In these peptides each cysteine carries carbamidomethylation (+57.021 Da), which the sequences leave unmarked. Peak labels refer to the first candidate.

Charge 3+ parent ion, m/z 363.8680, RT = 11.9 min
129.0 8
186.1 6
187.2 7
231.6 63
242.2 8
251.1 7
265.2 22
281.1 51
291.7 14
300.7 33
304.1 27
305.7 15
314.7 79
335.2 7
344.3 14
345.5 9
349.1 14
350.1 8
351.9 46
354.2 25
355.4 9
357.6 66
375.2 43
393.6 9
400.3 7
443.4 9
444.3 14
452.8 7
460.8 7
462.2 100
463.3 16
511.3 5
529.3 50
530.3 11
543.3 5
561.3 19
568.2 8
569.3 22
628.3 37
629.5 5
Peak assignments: b2 at 186.1; y4 2+ at 231.6; b5 2+ at 265.2; y5 2+ at 281.1; y2 at 304.1; b6-H2O 2+ at 305.7; b6 2+ at 314.7; y3 at 375.2; b4 at 400.3; y8 2+ at 452.8; y4 at 462.2; y4 isotope at 463.3; b5-H2O at 511.3; b5 at 529.3; b5 isotope at 530.3; y5-H2O at 543.3; y5 at 561.3; b6 at 628.3; b6 isotope at 629.5
Top hit: GKTIEVSAER
P(correct): 99%
Molecular formula: C45H80N14O17 | Theoretical neutral mass: 1088.5826 Da | Bond coverage: 6 of 9 | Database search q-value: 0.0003 | Protein match: Glyceraldehyde-3-phosphate dehydrogenase 1 (gapA, P09124) | Measured neutral mass: 1088.582 Da | Termini: one end was not made by the enzyme

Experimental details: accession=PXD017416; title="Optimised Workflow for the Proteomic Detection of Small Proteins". Material from Bacillus subtilis subsp. subtilis str. 168 was analysed. The sample: strain: 168 trp+; material: cells (intracellular proteins); extract: Arg-C digest; method: LTQ Orbitrap Elite, CID. The spectra were recorded with CID fragmentation. Low-resolution MS/MS; allow 0.5 m/z on fragment masses.